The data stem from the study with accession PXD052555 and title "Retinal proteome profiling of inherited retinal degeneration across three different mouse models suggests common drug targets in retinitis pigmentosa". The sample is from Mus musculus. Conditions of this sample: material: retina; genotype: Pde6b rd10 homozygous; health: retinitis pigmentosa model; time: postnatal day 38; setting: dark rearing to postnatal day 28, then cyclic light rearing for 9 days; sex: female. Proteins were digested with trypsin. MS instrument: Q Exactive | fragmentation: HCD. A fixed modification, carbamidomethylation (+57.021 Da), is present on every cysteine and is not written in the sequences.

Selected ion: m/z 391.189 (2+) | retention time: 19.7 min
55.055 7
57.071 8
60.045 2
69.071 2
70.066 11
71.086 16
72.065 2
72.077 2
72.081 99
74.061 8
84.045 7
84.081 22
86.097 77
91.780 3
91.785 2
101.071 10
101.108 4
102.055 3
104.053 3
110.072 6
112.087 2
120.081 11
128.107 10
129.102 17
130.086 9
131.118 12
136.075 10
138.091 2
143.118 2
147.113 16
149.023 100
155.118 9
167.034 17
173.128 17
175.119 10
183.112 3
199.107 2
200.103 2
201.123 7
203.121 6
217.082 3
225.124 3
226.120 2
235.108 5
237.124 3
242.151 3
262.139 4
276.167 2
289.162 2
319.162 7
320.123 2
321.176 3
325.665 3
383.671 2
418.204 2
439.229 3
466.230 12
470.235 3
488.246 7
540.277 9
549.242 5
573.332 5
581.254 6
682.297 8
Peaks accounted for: 147.11 -> y_1, 262.14 -> y_2, 319.16 -> y_3, 466.23 -> y_4, 581.25 -> y_5, 682.30 -> y_6, 201.12 -> b_2, 129.10 -> y_1-H2O, 130.09 -> y_1-NH3, 183.11 -> b_2-H2O, 173.13 -> a_2, 320.12 -> internal-DFG, 72.08 -> V immonium, 74.06 -> T immonium, 84.08 -> K-NH3 immonium, 101.11 -> K immonium, 120.08 -> F immonium
Candidate: VTDFGDK
Conf.: 99%
Competing matches: none
Theoretical neutral mass: 780.3654 Da; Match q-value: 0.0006; Source protein: Cytoplasmic dynein 1 heavy chain 1 (Dync1h1, Q9JHU4); Residues: 227-233; Precursor neutral mass: 780.363 Da; Residues the ladder does not order: none